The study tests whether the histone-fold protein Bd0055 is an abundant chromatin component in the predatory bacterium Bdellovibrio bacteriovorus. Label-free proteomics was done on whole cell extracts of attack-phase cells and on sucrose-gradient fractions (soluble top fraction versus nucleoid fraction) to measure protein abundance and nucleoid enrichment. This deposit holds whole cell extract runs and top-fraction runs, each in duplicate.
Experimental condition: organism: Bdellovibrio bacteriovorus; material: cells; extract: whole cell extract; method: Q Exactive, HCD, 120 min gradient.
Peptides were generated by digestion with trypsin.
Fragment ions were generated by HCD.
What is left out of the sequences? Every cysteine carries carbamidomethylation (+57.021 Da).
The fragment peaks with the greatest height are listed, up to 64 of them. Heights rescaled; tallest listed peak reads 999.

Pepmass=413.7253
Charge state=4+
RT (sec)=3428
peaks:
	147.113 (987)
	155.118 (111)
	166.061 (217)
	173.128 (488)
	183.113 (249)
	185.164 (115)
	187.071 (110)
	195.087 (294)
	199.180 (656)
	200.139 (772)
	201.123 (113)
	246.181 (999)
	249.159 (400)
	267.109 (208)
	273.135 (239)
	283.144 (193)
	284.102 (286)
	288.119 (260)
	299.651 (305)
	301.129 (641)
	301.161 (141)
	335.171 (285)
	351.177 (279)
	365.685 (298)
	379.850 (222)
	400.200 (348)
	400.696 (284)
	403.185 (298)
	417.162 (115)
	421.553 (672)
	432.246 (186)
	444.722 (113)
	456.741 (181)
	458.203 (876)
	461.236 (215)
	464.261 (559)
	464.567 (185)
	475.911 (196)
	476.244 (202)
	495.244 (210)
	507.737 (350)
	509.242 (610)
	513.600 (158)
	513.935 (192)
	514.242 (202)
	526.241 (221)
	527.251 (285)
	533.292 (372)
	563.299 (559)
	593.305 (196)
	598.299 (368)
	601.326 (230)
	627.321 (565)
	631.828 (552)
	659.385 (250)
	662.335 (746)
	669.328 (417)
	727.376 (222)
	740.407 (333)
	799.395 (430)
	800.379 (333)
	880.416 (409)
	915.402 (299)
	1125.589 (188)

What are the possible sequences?
* LLYHGGVIHETGEVK	near certain, 99%

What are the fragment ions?
147.11 -> y1, 246.18 -> y2, 432.25 -> y4, 533.29 -> y5, 662.34 -> y6, 799.40 -> y7, 400.20 -> y7^2+, 456.74 -> y8^2+, 1125.59 -> y11, 563.30 -> y11^2+, 631.83 -> y12^2+, 421.55 -> y12^3+, 475.91 -> y13^3+, 513.60 -> y14^3+, 740.41 -> b7, 199.18 -> a2, 288.12 -> int. ETG, 351.18 -> int. HGGV, 417.16 -> int. ETGE, 476.24 -> y13^3+ 13C, 513.94 -> y14^3+ 13C